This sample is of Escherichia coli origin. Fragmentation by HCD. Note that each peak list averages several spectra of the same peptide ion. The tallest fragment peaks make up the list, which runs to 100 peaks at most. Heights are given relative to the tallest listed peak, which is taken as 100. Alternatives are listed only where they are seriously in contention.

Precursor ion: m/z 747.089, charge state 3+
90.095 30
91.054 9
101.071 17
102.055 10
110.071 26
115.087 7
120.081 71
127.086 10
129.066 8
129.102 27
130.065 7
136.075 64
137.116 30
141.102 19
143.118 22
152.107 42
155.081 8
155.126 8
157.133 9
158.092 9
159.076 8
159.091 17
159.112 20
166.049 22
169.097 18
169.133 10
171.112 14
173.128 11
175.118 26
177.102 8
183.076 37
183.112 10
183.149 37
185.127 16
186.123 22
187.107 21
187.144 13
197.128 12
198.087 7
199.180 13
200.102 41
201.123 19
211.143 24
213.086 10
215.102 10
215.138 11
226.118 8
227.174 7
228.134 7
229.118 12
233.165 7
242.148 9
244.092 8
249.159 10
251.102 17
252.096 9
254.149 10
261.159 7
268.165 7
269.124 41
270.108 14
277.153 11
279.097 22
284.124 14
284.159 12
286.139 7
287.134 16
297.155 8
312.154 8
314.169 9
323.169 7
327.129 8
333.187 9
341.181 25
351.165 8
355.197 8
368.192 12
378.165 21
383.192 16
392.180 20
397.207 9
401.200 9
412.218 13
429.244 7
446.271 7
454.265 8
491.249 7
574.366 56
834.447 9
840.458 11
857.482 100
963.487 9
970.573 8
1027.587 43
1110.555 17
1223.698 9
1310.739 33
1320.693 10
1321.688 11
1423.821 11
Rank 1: AQSVVDYLISK(+8)GIPADKISAR - high
Modified residues: a heavy SILAC label on K11; Calculated mass: 2238.2463 Da; Intensity explained: 37%; Source protein: Outer membrane protein A (ompA, P0A910); Stretches of unproven order: A1-Q2, V4-K11, P14-D16, S19-A20
Labelled peaks: 857.482 -> y8, 136.075 -> imm. Y, 574.366 -> y5, 1027.587 -> y10, 200.102 -> b2, 269.124 -> b3-H2O, 183.076 -> b2-NH3, 175.118 -> y1, 378.165 -> internal-VDY, 392.180 -> internal-DYL, 101.071 -> imm. Q, 287.134 -> b3, 270.108 -> b3-NH3, 284.124 -> internal-PAD, 412.218 -> internal-PADK, 368.192 -> b4-H2O, 840.458 -> y8-NH3, 333.187 -> y3, 314.169 -> internal-VVD, 397.207 -> internal-IPAD, 401.200 -> internal-SVVD, 158.092 -> y1-NH3, 970.573 -> y9, 429.244 -> y8^2, 491.249 -> internal-VDYL, 268.165 -> internal-GIP, 446.271 -> y4